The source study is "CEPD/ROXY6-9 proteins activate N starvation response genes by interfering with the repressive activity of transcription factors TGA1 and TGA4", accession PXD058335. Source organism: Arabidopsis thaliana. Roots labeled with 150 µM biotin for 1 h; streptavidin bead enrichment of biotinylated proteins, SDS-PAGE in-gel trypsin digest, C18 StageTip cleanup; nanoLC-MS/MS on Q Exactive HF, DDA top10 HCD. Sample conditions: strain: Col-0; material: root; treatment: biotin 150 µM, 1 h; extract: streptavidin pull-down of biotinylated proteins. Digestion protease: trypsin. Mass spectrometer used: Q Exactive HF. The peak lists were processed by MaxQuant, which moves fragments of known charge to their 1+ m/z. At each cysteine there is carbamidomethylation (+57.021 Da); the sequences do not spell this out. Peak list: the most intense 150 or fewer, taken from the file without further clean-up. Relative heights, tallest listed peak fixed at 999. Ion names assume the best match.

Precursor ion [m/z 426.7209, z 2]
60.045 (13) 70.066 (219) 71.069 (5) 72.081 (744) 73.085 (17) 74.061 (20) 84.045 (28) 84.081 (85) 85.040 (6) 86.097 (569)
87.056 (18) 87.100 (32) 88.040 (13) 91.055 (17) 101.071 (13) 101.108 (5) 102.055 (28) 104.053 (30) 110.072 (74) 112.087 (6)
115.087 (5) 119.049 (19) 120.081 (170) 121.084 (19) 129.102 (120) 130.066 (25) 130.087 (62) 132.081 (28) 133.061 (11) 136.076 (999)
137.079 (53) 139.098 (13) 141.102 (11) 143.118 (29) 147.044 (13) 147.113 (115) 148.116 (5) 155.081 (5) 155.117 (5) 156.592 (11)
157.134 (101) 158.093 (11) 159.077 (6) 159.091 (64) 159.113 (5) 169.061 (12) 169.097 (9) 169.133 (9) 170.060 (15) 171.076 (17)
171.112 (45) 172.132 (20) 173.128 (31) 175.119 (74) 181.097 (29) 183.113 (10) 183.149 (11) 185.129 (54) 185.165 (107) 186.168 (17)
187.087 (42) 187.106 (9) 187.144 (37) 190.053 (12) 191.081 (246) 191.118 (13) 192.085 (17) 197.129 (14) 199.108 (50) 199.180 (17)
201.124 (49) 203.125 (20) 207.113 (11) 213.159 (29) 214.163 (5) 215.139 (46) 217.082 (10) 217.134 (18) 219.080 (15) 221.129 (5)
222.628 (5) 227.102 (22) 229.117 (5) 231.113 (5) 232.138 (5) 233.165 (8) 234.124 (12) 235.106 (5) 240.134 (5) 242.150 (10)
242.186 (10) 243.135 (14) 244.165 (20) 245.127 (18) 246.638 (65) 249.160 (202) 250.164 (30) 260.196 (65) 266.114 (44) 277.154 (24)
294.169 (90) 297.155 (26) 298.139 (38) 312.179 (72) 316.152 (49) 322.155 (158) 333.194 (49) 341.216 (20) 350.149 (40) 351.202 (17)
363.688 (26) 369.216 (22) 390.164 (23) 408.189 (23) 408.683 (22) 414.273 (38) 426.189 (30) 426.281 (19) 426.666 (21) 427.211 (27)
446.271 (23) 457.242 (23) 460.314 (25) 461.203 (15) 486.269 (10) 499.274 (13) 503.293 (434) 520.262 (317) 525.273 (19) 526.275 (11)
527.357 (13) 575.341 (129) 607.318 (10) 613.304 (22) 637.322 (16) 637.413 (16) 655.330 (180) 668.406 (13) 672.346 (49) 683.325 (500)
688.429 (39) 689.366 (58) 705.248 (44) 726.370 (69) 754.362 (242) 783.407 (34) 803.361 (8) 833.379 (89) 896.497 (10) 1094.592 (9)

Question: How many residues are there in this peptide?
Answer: Its length is 7 residues.

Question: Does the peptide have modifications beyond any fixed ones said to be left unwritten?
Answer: None to report.

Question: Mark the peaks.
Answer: 175.12 y1 +R, 333.19 y3 +AS, 446.27 y4 +L, 503.29 y5 +G, 689.37 y6 +W, 350.15 b2 +YW, 520.26 b4 +GL, 158.09 y1-NH3, 245.13 y2-NH3, 486.27 y5-NH3, 672.35 y6-NH3, 322.16 a2, 242.15 internal-GLA, 60.05 immonium S, 86.10 immonium L/I, 112.09 immonium R-NH3, 136.08 immonium Y, 159.09 immonium W, 87.10 immonium L/I+i, 137.08 immonium Y+i

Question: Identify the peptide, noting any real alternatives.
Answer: {"YWGLASR": "near certain, 98%"}

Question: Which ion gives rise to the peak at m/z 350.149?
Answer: m/z 350.149: b2, the first 2 residues (YW), charge 1+.

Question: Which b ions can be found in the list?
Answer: b2 and b4.